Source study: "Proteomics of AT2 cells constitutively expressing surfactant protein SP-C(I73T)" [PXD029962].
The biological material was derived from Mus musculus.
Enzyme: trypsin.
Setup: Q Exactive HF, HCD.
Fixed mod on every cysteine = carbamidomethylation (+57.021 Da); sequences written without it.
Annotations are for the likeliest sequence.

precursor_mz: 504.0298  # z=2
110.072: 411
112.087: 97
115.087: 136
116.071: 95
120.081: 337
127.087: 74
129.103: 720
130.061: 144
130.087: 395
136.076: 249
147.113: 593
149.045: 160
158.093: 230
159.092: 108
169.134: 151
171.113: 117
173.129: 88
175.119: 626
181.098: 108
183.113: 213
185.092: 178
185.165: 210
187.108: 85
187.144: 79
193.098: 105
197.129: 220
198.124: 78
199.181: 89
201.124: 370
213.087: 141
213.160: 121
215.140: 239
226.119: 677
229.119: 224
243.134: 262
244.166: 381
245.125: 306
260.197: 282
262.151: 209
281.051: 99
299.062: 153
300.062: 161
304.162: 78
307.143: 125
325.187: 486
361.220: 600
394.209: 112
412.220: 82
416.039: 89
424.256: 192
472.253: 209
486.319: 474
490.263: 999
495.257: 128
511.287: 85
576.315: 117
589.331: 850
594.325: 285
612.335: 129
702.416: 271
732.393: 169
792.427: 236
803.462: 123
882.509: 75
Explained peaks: none made
Candidate peptides: unidentified
Neutral mass: 1006.045 Da